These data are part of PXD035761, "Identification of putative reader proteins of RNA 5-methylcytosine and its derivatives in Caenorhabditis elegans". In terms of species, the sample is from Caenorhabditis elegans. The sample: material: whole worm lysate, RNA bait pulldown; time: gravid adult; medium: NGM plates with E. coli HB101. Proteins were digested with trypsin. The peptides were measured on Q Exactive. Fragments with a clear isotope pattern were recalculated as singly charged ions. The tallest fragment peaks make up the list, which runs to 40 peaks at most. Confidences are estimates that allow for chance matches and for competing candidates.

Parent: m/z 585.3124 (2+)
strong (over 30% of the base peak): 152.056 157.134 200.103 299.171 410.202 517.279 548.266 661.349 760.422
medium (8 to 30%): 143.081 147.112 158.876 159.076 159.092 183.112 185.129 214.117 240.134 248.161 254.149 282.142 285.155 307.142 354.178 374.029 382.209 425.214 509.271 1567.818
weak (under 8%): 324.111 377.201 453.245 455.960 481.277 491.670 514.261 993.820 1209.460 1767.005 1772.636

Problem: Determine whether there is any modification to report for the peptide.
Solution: Yes. To report: cyclisation to pyroglutamate on the N-terminus.

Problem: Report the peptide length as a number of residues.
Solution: 11 amino acid residues.

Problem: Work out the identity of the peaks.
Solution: 548.266 -> y5, 661.349 -> y6, 200.103 -> int AQ, 410.202 -> b4, 760.422 -> y7, 299.171 -> int VAQ, 509.271 -> b5, 282.142 -> b3, 254.149 -> a3, 285.155 -> int IGN, 248.161 -> y2, 147.112 -> y1, 183.112 -> a2, 382.209 -> a4, 377.201 -> y3, 481.277 -> a5

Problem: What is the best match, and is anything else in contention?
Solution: [Gln->pyro-Glu]-QVAQVIGNETK
Confidence: secure, 99%

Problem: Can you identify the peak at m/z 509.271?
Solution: The peak at m/z 509.271 belongs to b5, i.e. the first 5 residues (QVAQV), charge 1+.

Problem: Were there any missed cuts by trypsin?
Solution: Missed sites: 0.

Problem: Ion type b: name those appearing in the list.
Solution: b3, b4 and b5.